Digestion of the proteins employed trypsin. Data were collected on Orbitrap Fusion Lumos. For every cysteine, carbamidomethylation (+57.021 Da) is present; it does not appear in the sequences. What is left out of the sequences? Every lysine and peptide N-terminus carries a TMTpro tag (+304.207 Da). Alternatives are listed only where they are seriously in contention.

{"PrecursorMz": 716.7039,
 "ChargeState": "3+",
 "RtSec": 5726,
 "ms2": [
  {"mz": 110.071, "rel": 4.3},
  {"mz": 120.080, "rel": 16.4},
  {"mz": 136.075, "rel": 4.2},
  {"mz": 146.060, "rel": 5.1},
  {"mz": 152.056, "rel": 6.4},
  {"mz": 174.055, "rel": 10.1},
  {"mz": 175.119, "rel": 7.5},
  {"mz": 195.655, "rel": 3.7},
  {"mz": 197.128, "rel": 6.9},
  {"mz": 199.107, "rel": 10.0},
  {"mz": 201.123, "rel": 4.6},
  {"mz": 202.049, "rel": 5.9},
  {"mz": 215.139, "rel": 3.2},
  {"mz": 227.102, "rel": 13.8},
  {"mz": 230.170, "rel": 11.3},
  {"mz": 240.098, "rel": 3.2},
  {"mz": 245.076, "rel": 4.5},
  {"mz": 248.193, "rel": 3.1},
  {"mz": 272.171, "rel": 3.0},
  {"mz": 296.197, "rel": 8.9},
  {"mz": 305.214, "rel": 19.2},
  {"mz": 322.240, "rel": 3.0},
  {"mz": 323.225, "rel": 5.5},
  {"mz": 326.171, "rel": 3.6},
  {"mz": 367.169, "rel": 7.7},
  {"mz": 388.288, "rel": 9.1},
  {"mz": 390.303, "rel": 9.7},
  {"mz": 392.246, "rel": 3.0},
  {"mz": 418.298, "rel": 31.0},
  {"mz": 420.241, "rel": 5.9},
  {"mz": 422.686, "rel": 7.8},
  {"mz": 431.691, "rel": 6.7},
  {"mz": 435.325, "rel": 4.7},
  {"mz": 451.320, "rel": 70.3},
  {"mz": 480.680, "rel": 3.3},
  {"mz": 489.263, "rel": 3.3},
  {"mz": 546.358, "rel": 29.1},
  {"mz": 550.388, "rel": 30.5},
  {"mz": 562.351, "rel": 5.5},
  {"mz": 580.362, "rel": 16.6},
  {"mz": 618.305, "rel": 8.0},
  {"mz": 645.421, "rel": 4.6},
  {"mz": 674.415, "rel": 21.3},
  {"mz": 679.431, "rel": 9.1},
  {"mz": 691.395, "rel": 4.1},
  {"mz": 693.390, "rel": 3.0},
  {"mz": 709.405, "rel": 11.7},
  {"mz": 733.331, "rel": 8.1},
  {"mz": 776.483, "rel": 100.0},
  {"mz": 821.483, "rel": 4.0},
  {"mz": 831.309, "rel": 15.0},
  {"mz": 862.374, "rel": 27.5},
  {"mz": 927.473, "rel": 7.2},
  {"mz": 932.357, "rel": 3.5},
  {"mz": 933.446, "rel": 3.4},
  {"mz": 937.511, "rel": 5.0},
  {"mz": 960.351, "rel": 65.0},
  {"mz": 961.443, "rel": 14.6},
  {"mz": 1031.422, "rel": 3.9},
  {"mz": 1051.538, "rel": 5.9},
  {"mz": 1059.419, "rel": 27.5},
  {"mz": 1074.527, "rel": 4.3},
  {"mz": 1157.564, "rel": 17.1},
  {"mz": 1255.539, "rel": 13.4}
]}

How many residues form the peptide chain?
The peptide is 13 residues long.

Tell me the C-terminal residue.
K (lysine).

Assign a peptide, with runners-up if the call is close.
DS(ph)EDEVLTVPEVK
Chance of being right: 99%

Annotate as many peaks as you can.
ion	m/z
y1	451.320
y2	550.388
y3	679.431
y4	776.483
b1	420.241
b4	831.309
b5	960.351
b6	1059.419
b2-H3PO4	489.263
b3-H3PO4	618.305
b4-H3PO4	733.331
b5-H3PO4	862.374
b6-H3PO4	961.443
b7-H3PO4	1074.527
b8-H2O	1255.539
a1	392.246
a5	932.357
a6	1031.422
int(VP)	197.128
int(PE-CO)	199.107
int(TV)	201.123
int(LT)	215.139
int(PE)	227.102
int(ED)	245.076
int(VPE)	326.171
intact tag	305.214